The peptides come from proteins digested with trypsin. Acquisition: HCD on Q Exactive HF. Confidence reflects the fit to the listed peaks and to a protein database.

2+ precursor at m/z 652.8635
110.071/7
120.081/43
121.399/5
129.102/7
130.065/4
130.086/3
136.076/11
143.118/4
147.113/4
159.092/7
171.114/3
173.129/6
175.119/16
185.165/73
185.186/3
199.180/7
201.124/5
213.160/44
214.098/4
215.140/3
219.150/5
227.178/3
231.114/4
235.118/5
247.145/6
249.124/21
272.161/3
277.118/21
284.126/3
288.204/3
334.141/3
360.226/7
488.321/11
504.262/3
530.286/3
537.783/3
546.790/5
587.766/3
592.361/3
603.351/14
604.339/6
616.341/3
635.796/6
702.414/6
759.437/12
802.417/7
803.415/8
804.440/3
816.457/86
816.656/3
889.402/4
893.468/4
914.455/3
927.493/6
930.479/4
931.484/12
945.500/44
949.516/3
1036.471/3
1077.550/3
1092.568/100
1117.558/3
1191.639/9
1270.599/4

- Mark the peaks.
  1092.568  y10
816.457  y8
185.165  a2
213.160  b2
945.500  y9
120.081  Imm-F
277.118  internal-FE
249.124  internal-FE-28
175.119  y1
603.351  y5
759.437  y7
488.321  y4
1191.639  y11
199.180  internal-LL-28
360.226  b3
927.493  y9-18
173.129  internal-SL-28
247.145  internal-VF
702.414  y6
546.790  y10^2
219.150  internal-VF-28
201.124  internal-SL
537.783  y10-18^2
334.141  internal-FEG
288.204  y2
227.178  internal-LL

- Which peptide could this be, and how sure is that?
  IVFEGGVDSLLR
Conf.: 99%

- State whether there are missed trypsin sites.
  None present.

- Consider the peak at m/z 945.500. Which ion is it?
  At m/z 945.500 the ion is y9, which denotes the last 9 residues (EGGVDSLLR), charge 1+.

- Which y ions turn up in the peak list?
  y1, y2, y4, y5, y6, y7, y8, y9, y10 and y11.